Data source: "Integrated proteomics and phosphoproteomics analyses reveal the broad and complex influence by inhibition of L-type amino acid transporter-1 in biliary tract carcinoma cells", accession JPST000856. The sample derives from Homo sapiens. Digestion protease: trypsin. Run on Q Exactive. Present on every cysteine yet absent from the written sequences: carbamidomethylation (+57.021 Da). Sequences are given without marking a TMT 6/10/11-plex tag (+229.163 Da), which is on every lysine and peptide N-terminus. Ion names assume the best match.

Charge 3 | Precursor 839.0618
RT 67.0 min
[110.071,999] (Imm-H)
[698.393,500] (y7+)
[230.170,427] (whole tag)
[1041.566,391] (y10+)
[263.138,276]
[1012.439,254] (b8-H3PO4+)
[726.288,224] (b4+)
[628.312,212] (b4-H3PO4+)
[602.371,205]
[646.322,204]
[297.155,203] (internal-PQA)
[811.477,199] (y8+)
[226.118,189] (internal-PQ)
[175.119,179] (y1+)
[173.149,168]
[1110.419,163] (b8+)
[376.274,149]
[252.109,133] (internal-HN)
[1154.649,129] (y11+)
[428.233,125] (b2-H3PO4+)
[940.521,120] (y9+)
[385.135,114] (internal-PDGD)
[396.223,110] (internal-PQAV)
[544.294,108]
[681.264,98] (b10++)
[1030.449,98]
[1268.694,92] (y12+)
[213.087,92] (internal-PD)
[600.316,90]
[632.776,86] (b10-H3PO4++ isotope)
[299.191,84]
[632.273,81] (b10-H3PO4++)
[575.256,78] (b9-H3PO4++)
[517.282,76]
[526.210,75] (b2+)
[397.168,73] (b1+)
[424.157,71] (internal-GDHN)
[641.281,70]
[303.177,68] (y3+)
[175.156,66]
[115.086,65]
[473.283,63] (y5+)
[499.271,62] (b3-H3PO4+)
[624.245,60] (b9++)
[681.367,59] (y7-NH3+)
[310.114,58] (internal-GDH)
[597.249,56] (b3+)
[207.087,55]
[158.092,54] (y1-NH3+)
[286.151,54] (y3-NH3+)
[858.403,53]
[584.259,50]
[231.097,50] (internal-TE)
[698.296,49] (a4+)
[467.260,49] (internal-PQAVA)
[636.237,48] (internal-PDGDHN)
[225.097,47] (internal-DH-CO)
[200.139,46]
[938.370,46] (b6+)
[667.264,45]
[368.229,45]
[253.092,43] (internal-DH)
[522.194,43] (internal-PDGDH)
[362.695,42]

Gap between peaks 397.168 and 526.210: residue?
Difference 129.042, in line with glutamate (E) (residue mass 129.043).

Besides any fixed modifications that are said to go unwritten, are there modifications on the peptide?
Yes, the peptide carries phosphorylation on S1.

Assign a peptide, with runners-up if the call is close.
S[Phospho]EAEPDGDHNITELPQAVAGR [almost certain]

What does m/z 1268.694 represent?
The m/z 1268.694 peak is y12+, meaning the last 12 residues (NITELPQAVAGR), charge 1+.

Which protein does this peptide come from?
Suppressor of SWI4 1 homolog (PPAN, Q9NQ55), residues 240 to 260.